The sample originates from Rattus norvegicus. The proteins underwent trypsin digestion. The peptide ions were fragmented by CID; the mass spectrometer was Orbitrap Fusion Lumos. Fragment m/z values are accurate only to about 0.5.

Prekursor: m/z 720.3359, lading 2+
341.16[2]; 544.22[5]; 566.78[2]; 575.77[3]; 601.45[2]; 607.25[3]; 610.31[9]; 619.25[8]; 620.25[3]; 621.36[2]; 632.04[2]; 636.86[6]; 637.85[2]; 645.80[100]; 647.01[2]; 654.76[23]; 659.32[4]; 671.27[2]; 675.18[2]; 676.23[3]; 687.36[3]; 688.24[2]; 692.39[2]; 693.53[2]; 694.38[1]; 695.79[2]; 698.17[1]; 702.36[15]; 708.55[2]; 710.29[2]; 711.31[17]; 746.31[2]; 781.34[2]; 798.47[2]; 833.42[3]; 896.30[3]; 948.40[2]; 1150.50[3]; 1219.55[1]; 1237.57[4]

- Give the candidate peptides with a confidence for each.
  [TMT6plex]-NSLDSSDSDSAL
Match confidence: very high, 99%

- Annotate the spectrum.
  711.31 precursor-H2O^2, 544.22 b(3), 659.32 b(4), 1237.57 b(10), 896.30 y(9), 607.25 y(6), 676.23 y(7)-H2O, 833.42 b(6), 1150.50 b(9), 746.31 b(5), 948.40 b(7)

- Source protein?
  Uncharacterized protein C11orf96 homolog (Ag2, A8IHN8), residues 231 to 242.

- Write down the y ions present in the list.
  y6 and y9.

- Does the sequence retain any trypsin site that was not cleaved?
  No site was missed.

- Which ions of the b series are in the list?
  b3, b4, b5, b6, b7, b9 and b10.